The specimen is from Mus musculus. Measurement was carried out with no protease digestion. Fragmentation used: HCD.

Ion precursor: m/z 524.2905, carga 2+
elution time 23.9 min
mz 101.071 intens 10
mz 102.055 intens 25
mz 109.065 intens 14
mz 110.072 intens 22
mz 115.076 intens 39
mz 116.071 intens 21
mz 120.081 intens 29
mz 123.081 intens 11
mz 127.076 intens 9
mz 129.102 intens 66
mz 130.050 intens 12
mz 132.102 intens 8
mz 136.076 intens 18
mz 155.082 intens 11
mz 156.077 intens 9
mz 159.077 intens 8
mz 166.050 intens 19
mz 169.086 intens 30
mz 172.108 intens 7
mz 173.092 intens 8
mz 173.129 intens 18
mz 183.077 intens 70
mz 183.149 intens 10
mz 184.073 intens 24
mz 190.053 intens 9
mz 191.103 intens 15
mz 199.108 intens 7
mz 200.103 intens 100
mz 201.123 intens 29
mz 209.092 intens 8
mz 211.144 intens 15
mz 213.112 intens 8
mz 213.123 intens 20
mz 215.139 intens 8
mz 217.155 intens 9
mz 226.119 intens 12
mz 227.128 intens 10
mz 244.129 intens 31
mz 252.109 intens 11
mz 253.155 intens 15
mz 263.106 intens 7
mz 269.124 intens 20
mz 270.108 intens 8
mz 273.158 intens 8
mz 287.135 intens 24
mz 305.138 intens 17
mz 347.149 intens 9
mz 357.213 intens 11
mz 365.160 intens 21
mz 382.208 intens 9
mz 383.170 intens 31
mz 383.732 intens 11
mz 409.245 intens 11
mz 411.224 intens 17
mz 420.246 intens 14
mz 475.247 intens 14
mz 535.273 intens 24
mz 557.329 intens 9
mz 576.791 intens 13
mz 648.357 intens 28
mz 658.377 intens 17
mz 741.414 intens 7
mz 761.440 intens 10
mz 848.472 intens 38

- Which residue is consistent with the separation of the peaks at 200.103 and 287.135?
  Measured gap 87.032 versus residue mass 87.032: a match to serine (S).

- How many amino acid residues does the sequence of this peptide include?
  A total of 10 residues.

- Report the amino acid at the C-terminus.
  A, that is, alanine.

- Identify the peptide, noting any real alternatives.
  AQSLIDKTTA (almost certain, 99%)

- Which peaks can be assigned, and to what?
  y(2) +TA = 191.103; y(4) +KT = 420.246; y(5) +D = 535.273; y(6) +I = 648.357; y(7) +L = 761.440; y(8) +S = 848.472; b(2) +AQ = 200.103; b(3) +S = 287.135; y(2)-H2O = 173.092; b(2)-NH3 = 183.077; b(3)-H2O = 269.124; b(3)-NH3 = 270.108; b(4)-H2O = 382.208; a(2) = 172.108; int(IDK) = 357.213; immonium Q = 101.071

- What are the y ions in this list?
  y2, y4, y5, y6, y7 and y8.